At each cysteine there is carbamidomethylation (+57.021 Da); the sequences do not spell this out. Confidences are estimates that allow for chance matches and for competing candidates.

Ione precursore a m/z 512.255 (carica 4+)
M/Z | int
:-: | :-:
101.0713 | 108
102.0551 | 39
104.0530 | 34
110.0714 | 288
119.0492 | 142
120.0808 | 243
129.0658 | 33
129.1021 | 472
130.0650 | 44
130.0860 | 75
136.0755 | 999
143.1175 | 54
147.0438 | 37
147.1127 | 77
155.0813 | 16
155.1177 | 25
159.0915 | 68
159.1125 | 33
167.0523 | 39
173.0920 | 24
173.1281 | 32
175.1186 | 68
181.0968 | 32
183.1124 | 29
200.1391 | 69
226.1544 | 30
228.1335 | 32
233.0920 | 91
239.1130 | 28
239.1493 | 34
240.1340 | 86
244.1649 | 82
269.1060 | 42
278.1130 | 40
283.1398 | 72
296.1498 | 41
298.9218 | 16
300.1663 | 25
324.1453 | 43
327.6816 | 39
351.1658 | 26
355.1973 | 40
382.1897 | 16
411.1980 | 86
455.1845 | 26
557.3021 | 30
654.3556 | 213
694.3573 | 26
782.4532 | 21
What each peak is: 147.1127 [y1 +K] | 244.1649 [y2 +P] | 557.3021 [y5 +GQQ] | 654.3556 [y6 +P] | 327.6816 [y6 2+] | 782.4532 [y7 +K] | 694.3573 [y11 2+] | 278.1130 [b2 +YN] | 129.1021 [y1-H2O] | 130.0860 [y1-NH3] | 226.1544 [y2-H2O] | 355.1973 [y3-NH3] | 155.0813 [int(PG)] | 200.1391 [int(NL-CO)] | 228.1335 [int(NL)] | 269.1060 [int(MH)] | 283.1398 [int(PGQ)] | 296.1498 [int(HW-CO)] | 324.1453 [int(HW)] | 382.1897 [int(LMH)] | 411.1980 [int(PGQQ)] | 455.1845 [int(MHW)] | 101.0713 [imm. Q] | 104.0530 [imm. M] | 110.0714 [imm. H] | 136.0755 [imm. Y] | 159.0915 [imm. W]
Best hit: YNLMHWYQQKPGQQPK
Assignment confidence: 0.90
Modified residues: none | Formula: C94H136N26O24S | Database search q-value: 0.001 | Protein: Ig-like domain-containing protein (ENSRNOG00000071026, F1LYU4) | Location: 33-48 | Taxon: Rattus norvegicus | Neutral mass: 2044.991 Da | Order not fixed by the main ion series: Y1-N2, L3-H5, W6-Q9, G12-Q14

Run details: Biological source: Rattus norvegicus. Sample conditions: method: nanoLC-MS/MS, data-dependent acquisition, label-free. Protein digestion was performed with trypsin.